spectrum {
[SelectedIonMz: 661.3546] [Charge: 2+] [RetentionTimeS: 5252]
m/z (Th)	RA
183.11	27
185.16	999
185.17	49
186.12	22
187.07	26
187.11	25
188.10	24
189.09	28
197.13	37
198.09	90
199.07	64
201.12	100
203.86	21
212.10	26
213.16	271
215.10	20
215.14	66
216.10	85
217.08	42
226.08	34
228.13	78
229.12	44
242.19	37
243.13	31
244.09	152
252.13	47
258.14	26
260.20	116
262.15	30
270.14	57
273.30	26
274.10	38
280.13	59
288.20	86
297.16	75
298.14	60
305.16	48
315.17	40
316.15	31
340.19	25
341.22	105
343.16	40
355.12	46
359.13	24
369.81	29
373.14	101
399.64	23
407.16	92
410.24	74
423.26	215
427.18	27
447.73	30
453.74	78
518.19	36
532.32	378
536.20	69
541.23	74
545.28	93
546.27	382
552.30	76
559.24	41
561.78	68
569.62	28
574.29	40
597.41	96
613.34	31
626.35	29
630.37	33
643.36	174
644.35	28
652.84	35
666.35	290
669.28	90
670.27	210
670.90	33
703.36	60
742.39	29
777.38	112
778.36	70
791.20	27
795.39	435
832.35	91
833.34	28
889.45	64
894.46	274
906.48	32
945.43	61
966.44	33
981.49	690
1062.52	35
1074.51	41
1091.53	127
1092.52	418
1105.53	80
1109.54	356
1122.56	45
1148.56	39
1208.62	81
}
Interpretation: LVQSVENEYLK (very high)
Mods: none
Elemental formula: C59H96N14O20
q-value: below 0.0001
From protein: Protein translocase subunit SecA (secA, Q8KD18)
Residues: 361-371
Precursor neutral mass: 1320.695 Da
What each peak is: [(260.20, "y2"), (423.26, "y3"), (552.30, "y4"), (666.35, "y5"), (795.39, "y6"), (894.46, "y7"), (447.73, "y7++"), (981.49, "y8"), (1109.54, "y9"), (1208.62, "y10"), (213.16, "b2"), (341.22, "b3"), (1062.52, "b9"), (242.19, "y2-H2O"), (777.38, "y6-H2O"), (778.36, "y6-NH3"), (1091.53, "y9-H2O"), (1092.52, "y9-NH3"), (546.27, "y9-H2O++"), (410.24, "b4-H2O"), (185.16, "a2"), (652.84, "p-NH3++"), (187.11, "internal SV"), (188.10, "internal QS-CO"), (198.09, "internal QS-H2O"), (216.10, "internal QS"), (226.08, "internal EN-H2O"), (228.13, "internal VQ"), (229.12, "internal VE"), (244.09, "internal EN"), (297.16, "internal VQS-H2O"), (298.14, "internal SVE-H2O"), (315.17, "internal VQS"), (316.15, "internal SVE"), (343.16, "internal VEN"), (355.12, "internal ENE-H2O"), (373.14, "internal ENE"), (407.16, "internal NEY"), (536.20, "internal ENEY")]
Another precursor seems to contribute: SISEFEEAVRR (2+, m/z 661.84): b2 201.12, y5 630.37, y7 906.48, y9 1122.56, b10 1148.56

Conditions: The sample comes from Chlorobaculum tepidum TLS. Conditions of this sample: material: whole cell lysate; time: 40 hours post incubation. The sample was digested using trypsin. Note that fragmentation was by HCD.